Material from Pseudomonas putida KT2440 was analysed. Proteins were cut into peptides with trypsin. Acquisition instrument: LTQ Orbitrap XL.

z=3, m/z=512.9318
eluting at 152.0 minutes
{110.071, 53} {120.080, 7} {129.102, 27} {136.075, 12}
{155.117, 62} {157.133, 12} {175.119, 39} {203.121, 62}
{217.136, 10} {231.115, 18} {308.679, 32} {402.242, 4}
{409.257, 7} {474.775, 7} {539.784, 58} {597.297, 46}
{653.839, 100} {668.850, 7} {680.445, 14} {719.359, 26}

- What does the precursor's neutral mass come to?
  1535.774 Da, where the mass equals 3 times (m/z − 1.00728).

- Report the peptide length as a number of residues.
  The peptide has 13 residues.

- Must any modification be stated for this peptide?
  No, nothing to report.

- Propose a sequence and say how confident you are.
  1. VMLDAYLDGRIDR (confidence 99%)

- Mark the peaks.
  {"175.119": "y1+", "308.679": "y5++", "539.784": "y9++", "597.297": "y10++", "653.839": "y11++", "719.359": "y12++", "231.115": "b2+", "203.121": "a2+", "136.075": "immonium Y"}

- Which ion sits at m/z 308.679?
  It is y5++ at m/z 308.679: the last 5 residues (GRIDR), charge 2+.

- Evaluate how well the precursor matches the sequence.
  Since the calculated m/z is 512.9328, the error works out to -2.0 ppm.

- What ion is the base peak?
  The annotation at m/z 653.839 is y11++, which stands for the last 11 residues (LDAYLDGRIDR), charge 2+.

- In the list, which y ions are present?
  y1, y5, y9, y10, y11 and y12.